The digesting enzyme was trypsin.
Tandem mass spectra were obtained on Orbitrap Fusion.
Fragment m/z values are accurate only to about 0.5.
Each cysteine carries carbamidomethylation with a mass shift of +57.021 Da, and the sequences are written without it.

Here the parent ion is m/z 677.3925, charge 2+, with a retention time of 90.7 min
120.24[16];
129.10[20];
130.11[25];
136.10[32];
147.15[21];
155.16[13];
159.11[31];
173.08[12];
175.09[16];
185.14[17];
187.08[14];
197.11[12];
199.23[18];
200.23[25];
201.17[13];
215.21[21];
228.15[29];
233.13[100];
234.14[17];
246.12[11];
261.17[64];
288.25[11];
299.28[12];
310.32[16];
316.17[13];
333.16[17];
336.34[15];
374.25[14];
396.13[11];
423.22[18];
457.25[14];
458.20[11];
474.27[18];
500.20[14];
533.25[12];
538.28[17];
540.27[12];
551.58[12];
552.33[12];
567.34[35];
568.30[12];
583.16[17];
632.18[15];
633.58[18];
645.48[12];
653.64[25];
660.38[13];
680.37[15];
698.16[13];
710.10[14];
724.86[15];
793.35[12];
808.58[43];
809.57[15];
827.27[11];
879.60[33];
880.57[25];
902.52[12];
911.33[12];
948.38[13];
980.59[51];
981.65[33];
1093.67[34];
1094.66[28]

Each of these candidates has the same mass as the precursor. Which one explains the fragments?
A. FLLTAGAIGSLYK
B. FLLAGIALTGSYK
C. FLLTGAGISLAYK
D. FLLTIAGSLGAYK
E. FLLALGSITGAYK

A = FLLTAGAIGSLYK. Count of matched b and y ions: 11 for A, 6 for B, 8 for C, 8 for D and 6 for E.

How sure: confident, 99%
What each peak is: [(233.13, "a2"), (261.17, "b2"), (980.59, "y10"), (808.58, "y8"), (567.34, "y5"), (1093.67, "y11"), (879.60, "y9"), (981.65, "y10 13C"), (136.10, "imm(Y)"), (1094.66, "y11 13C"), (130.11, "y1-NH3"), (147.15, "y1"), (129.10, "y1-H2O"), (423.22, "y3"), (310.32, "y2"), (809.57, "y8 13C"), (680.37, "y6"), (374.25, "b3"), (457.25, "b4-H2O"), (568.30, "y5 13C")]